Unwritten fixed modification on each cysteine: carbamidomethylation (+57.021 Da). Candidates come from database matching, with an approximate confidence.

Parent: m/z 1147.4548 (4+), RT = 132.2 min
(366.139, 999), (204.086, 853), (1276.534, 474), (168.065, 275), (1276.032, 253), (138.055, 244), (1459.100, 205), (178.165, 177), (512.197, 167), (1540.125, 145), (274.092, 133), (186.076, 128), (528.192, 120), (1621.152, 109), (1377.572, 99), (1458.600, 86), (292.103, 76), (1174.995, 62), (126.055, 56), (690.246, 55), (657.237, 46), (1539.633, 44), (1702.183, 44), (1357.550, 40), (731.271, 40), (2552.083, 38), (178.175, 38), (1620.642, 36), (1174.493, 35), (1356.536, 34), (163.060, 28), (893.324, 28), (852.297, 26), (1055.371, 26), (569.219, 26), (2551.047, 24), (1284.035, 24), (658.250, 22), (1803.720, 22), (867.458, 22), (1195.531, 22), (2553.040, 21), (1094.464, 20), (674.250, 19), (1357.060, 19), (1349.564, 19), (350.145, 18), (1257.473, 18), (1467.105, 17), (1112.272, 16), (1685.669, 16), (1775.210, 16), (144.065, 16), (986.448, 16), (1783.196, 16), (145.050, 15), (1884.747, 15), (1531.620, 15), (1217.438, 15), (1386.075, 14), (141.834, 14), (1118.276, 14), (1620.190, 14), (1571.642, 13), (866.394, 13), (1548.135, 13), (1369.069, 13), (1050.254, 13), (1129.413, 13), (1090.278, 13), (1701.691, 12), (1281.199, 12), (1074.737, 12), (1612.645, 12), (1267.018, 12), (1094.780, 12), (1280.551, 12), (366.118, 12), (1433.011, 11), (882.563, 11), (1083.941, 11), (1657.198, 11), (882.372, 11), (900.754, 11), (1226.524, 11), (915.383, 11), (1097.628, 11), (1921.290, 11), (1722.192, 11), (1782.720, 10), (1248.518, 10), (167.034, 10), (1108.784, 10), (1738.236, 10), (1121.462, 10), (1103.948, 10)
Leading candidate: DEGDYFCELQVSGANPM[Oxidation]SSN[Glycan:HexNAc4Hex6Fuc1NeuAc1]K at M+1 - very likely, 90%
PTMs: oxidation on M17 and an N-glycan of composition HexNAc4Hex6Fuc1NeuAc1 on N20
Elemental formula: C182H285N31O101S2
Bond coverage: 6 of 20
Source protein: Thy-1 membrane glycoprotein (Thy1, P01831)
Position in protein: 99-119
Precursor neutral mass: 4585.790 Da (M+1 peak)
Assigned peaks:
138.055,HexNAc fragment
144.065,HexNAc fragment
168.065,HexNAc-2H2O
186.076,HexNAc-H2O
204.086,HexNAc
274.092,NeuAc-H2O
292.103,NeuAc
366.139,HexHexNAc
512.197,HexHexNAcFuc
528.192,Hex2HexNAc
657.237,HexHexNAcNeuAc
1129.413,b9
1257.473,b10
1284.035,Y1 2+
1356.536,b11
1357.060,Y1+Fuc 2+
1357.550,Y1+Fuc 2+ isotope
1458.600,Y2+Fuc 2+
1459.100,Y2+Fuc 2+ isotope
1571.642,b14
1685.669,b15
1782.720,b16

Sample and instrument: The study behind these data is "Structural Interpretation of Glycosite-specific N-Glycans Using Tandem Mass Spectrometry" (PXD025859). The study develops StrucGP, an algorithm for interpreting site-specific N-glycan structures on intact glycopeptides from tandem mass spectra. Intact glycopeptides from mouse brain, Drosophila cells and a mixture of four standard glycoproteins were analysed, using different combinations of desalting and enrichment columns and exoglycosidase digestions (sialidase, fucosidase, hexosaminidase, galactosidase) to validate the structure assignments. Experimental condition: organism: Mus musculus; material: brain; treatment: untreated; extract: C18 desalting, MAX then HILIC glycopeptide enrichment. Digestion protease: trypsin. The spectra come from Orbitrap Fusion Lumos, and fragmentation was by HCD.